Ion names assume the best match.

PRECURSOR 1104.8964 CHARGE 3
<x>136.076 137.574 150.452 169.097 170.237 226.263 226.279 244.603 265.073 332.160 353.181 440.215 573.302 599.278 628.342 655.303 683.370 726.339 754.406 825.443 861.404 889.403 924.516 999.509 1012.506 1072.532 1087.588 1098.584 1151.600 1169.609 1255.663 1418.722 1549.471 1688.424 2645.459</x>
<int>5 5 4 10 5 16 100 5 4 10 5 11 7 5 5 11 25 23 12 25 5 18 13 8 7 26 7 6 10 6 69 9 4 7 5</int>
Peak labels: y13 1255.663; y22++ 1072.532; y9 825.443; y7 683.370; y10 924.516; y8 754.406; internal-PPSAS 440.215; b12-H2O 1151.600; internal-AYP 332.160; internal-AP 169.097; y14 1418.722; b10 999.509; internal-PAYVAA 573.302; y11 1087.588; b12 1169.609; b11 1098.584; immonium Y 136.076; y13++ 628.342; internal-APPS 353.181
Leading candidate: VVTLSAADNQVAPPSASSQAYPAYVAAPAAEAPK (prob. 0.90)
PTMs: none
Molecular formula: C147H230N38O49
Calculated monoisotopic mass: 3311.6674 Da
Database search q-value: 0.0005
Protein match: GBF-interacting protein 1 N-terminal domain-containing protein (CHLRE_09g397549v5, A0A2K3DEQ6)
Organism: Chlamydomonas reinhardtii
Order not fixed by the main ion series: V1-Q10, P13-A20, P22-A23, P28-K34

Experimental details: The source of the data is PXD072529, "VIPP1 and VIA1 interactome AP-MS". The study's record names Synechocystis sp. PCC 6803 and Chlamydomonas reinhardtii. Conditions of this sample: extract: co-immunoprecipitation eluate, in-gel trypsin digest. Peptides were generated by digestion with trypsin. The technique used to fragment the peptides was HCD.